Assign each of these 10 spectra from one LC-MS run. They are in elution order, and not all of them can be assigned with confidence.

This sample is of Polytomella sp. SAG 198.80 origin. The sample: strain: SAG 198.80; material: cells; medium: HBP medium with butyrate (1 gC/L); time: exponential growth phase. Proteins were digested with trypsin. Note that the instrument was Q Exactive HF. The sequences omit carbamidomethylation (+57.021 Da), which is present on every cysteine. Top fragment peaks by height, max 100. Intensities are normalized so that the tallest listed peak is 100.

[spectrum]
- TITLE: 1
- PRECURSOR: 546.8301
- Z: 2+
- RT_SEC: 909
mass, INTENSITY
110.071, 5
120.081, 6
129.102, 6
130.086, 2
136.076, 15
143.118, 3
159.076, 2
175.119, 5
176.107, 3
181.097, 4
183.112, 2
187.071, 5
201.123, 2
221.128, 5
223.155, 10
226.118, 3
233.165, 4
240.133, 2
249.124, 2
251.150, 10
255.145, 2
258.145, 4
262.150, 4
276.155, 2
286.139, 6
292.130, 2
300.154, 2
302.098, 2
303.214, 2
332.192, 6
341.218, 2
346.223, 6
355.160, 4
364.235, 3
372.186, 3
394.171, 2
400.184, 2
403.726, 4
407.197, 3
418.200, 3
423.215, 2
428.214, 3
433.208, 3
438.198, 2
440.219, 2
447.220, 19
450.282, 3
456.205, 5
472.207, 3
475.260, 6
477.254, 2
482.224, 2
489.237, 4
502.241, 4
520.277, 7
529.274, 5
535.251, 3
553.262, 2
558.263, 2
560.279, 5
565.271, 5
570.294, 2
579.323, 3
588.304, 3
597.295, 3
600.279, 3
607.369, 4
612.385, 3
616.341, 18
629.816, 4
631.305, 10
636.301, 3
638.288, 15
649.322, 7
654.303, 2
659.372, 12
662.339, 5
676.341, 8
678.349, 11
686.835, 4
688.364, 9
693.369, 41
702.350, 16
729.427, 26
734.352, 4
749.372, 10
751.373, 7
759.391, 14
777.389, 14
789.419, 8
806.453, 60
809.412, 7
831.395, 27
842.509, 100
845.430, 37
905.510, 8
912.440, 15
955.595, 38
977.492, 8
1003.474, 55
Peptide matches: not identified

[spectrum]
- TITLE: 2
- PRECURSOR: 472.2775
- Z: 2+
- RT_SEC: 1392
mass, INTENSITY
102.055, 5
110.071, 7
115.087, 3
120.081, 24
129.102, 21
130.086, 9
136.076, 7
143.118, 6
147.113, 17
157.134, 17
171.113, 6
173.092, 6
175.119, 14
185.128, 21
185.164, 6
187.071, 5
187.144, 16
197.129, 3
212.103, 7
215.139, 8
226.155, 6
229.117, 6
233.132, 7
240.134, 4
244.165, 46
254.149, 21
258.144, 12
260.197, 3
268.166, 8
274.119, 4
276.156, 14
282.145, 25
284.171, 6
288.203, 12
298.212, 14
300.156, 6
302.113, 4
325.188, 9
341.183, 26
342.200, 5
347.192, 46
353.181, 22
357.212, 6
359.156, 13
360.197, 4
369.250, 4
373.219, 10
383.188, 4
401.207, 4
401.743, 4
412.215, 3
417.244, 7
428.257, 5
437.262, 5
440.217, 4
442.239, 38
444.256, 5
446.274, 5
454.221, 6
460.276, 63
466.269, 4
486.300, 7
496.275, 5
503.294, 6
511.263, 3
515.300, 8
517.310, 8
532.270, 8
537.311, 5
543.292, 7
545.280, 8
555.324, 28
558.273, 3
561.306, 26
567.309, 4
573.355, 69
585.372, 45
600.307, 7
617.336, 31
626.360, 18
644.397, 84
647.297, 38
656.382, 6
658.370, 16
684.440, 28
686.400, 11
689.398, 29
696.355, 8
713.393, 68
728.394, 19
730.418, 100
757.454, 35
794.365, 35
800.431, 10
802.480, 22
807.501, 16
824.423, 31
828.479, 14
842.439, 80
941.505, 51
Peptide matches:
* EGIALIAEK (0.99)
Ion assignments: 147.113 is y1, 276.156 is y2, 347.192 is y3, 460.276 is y4, 573.355 is y5, 644.397 is y6, 187.071 is b2, 300.156 is b3, 129.102 is y1-H2O, 130.086 is y1-NH3, 258.144 is y2-H2O, 282.145 is b3-H2O, 353.181 is b4-H2O, 466.269 is b5-H2O, 102.055 is a1, 298.212 is internal-IAL, 369.250 is internal-ALIA
Probable second peptide in the scan: IGTAEVESALTGHK (3+), giving 171.113 is b2, 284.171 is y2, 442.239 is y4, 555.324 is y5, 626.360 is y6, 713.393 is y7, 842.439 is y8, 941.505 is y9

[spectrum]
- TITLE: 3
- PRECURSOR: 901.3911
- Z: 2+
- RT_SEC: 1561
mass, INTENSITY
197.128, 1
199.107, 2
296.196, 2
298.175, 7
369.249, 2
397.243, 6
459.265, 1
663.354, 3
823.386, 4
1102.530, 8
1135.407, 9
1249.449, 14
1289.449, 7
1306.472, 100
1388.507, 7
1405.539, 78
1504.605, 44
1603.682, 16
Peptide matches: none found

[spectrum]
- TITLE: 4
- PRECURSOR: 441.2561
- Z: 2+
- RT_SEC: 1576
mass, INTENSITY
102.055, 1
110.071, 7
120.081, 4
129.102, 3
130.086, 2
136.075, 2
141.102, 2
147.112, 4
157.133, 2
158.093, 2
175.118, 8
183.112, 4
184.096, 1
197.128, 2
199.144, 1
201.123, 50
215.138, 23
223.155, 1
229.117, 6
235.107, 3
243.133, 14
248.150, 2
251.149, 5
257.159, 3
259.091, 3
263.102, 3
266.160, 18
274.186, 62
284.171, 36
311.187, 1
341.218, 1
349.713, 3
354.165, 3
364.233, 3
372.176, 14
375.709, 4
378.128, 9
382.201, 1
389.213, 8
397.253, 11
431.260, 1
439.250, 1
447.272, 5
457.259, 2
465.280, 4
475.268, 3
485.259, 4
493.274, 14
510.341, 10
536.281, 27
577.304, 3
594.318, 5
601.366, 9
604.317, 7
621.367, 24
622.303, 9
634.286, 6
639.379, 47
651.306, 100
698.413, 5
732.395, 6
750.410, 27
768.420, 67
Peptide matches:
* IEELHLK (0.35)
* IEEHLLK (0.10)
Ion assignments (top candidate): 147.112 is y1, 397.253 is y3, 510.341 is y4, 639.379 is y5, 768.420 is y6, 243.133 is b2, 372.176 is b3, 485.259 is b4, 129.102 is y1-H2O, 130.086 is y1-NH3, 621.367 is y5-H2O, 311.187 is y5-H2O²⁺, 750.410 is y6-H2O, 375.709 is y6-H2O²⁺, 354.165 is b3-H2O, 215.138 is a2, 364.233 is internal-LHL, 493.274 is internal-ELHL, 102.055 is immonium E, 110.071 is immonium H

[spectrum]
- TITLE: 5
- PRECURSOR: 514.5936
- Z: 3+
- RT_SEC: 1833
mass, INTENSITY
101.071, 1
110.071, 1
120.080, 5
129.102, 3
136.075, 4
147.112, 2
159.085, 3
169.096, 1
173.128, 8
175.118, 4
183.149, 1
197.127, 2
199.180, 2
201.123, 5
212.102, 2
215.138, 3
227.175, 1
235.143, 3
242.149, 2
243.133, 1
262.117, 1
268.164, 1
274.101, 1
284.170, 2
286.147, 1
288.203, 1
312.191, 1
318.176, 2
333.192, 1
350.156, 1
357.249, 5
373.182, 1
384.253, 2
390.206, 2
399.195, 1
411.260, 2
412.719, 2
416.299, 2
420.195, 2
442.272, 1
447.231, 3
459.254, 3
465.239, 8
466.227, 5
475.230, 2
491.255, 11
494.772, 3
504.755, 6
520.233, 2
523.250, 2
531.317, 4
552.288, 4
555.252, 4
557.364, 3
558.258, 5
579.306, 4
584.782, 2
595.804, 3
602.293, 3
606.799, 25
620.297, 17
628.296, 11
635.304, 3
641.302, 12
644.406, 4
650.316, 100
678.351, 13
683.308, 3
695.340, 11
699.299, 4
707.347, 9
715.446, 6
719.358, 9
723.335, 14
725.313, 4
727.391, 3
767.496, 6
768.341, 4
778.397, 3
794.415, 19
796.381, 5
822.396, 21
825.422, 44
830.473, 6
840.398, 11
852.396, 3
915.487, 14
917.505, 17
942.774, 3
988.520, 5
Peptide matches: none found

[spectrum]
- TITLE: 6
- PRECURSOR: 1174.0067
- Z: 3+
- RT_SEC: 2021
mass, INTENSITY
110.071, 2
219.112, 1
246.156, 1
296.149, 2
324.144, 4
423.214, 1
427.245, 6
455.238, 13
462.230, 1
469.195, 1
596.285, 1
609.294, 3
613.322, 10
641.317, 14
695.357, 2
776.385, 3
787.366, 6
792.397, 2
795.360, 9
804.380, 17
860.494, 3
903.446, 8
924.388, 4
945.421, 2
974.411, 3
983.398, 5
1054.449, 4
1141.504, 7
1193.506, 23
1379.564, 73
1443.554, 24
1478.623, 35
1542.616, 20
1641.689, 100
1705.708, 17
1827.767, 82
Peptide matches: not identified

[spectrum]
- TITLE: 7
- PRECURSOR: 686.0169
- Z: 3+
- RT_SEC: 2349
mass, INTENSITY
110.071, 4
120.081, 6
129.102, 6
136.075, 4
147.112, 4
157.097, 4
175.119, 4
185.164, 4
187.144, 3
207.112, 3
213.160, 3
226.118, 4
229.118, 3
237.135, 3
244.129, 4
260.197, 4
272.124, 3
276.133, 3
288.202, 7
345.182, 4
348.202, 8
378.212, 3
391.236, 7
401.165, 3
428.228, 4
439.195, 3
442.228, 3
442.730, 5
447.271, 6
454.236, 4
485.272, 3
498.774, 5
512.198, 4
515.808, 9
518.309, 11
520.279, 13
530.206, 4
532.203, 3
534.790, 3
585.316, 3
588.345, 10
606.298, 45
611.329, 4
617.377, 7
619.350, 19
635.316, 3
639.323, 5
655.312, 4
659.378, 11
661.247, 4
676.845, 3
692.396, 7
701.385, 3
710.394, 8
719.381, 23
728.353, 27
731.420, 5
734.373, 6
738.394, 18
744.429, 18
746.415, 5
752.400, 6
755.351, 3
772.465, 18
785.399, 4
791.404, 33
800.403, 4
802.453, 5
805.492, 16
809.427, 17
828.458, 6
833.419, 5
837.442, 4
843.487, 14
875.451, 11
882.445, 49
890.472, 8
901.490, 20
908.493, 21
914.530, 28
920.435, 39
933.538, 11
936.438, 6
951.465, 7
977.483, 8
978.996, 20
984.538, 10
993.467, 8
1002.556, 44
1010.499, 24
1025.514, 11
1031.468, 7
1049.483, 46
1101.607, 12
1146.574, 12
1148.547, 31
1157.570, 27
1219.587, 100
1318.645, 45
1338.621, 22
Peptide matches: no peptide assigned
Seems to contain ions of: VLFQYIPNYGR (2+), giving 175.119 is y1, 213.160 is b2, 606.298 is y5, 719.381 is y6, 882.445 is y7, 1010.499 is y8, 1157.570 is y9

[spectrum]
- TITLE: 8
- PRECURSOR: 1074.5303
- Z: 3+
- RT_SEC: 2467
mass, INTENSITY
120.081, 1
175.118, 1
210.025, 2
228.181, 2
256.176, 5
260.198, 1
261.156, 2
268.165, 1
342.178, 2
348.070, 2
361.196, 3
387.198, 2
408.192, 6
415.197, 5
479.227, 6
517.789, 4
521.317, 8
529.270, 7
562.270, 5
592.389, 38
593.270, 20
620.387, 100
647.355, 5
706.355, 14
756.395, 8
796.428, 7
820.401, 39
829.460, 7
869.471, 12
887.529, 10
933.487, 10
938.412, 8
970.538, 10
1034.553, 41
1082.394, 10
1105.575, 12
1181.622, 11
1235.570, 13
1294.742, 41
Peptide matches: unidentified

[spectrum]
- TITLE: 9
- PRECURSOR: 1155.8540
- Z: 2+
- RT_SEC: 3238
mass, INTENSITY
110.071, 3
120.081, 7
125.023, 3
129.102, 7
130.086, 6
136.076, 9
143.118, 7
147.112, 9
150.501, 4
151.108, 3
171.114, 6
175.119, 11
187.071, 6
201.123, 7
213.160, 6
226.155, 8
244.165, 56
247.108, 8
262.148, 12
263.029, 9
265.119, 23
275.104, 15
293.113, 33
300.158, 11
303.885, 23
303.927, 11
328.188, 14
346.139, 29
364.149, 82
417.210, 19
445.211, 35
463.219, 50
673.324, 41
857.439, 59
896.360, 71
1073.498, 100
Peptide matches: no confident match

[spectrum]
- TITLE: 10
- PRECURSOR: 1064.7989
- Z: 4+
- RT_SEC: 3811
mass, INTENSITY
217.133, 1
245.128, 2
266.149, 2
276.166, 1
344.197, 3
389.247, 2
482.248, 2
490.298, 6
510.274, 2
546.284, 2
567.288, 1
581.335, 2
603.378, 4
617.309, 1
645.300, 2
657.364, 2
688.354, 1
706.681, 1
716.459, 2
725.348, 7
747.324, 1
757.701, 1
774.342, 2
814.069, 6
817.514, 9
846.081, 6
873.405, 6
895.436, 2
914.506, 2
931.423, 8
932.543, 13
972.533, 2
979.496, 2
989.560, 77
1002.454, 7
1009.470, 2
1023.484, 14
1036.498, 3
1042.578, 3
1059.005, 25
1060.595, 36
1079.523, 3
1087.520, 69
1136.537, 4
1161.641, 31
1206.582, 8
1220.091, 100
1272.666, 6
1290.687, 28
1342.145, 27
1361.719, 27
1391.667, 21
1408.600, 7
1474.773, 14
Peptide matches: no peptide assigned